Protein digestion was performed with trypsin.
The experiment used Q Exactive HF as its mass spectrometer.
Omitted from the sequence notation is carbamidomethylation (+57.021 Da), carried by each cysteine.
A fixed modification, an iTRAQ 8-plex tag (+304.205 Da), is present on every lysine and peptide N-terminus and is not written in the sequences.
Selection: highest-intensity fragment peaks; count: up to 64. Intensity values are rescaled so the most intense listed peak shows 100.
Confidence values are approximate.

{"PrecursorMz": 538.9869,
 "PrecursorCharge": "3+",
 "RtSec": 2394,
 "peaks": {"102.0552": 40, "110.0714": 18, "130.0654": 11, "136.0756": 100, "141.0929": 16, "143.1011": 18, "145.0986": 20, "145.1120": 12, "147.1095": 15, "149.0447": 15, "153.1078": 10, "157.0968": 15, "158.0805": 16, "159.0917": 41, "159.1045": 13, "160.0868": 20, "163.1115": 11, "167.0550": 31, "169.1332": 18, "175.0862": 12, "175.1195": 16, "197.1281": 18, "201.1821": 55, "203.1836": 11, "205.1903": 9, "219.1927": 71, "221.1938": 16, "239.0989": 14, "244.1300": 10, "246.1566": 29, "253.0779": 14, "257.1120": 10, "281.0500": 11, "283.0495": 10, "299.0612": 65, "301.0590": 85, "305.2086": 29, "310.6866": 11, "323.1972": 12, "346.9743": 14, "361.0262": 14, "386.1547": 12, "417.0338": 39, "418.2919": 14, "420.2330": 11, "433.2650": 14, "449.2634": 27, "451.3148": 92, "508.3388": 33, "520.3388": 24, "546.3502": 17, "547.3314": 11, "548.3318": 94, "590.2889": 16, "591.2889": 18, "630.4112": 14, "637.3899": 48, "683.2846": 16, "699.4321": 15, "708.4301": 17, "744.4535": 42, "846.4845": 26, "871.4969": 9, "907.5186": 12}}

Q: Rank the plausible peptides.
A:
- SGVPVYAWK | 99%

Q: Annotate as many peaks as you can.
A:
136.0756 immonium Y
159.0917 immonium W
305.2086 whole tag
310.6866 y2-NH3++
449.2634 b2
451.3148 y1
520.3388 a3
548.3318 b3
637.3899 y2
708.4301 y3
744.4535 b5
871.4969 y4
907.5186 b6

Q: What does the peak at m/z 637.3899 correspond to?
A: The m/z 637.3899 peak is y2, meaning the last 2 residues (WK), charge 1+.